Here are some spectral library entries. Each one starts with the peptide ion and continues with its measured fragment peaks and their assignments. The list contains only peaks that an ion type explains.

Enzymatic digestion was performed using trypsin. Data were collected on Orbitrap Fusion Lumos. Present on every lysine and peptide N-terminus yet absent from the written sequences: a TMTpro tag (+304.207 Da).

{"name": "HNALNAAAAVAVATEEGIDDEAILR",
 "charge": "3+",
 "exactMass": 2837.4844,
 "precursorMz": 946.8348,
 "mz": [534.298,569.817,498.780,463.262,427.743,619.351,1001.523,654.870,1360.658,1431.694,1130.565,601.365,716.390,831.419,1259.608,314.180,740.434,1601.797,996.551,490.268,1530.755,288.201,472.321,925.519,370.721,627.351,944.503,556.318,1138.627,525.787,175.119,1067.591,1237.691,442.272,278.662,704.405,1241.590,1413.688,854.484,1112.558,305.213,1308.742,1407.807,242.149,1583.793,171.112,781.440,313.187,316.113],
 "intensity": [1000,822,674,582,264,228,197,177,154,130,130,126,90,81,77,77,70,66,62,61,60,56,55,54,52,48,47,43,43,41,41,39,39,34,34,33,31,30,29,28,24,20,19,18,17,16,16,14,12],
 "label": ["b8 2+","b9 2+","b7 2+","b6 2+","b5 2+","b10 2+","y9","b11 2+","y12","y13","y10","y5","y6","y7","y11","b3 2+","b4","y15","b7","b7-NH3 2+","y14","y2","y4","b6","b4 2+","b3","y8","b2","b9","b8-NH3 2+","y1","b8","b10","b1","b2 2+","b12 2+","y11-H2O","y13-H2O","b5","y10-H2O","whole tag","b11","b12","internal-AAV","y15-H2O","internal-AV","b14-H2O 2+","internal-AAAV","internal-EEG"]}
Est. probability: 0.99

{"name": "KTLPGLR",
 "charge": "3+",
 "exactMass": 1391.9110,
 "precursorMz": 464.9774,
 "mz": [553.365,476.328,175.118,442.277,425.250,419.785,656.408,369.260,609.906,305.214,555.360,271.176,288.203],
 "intensity": [1000,983,806,743,729,441,384,280,263,225,176,104,84],
 "label": ["b5 2+","b3 2+","y1","y4","y4-NH3","b2 2+","y6","b1 2+","b6 2+","whole tag","y5","y2-NH3","y2"]}
Est. probability: 0.99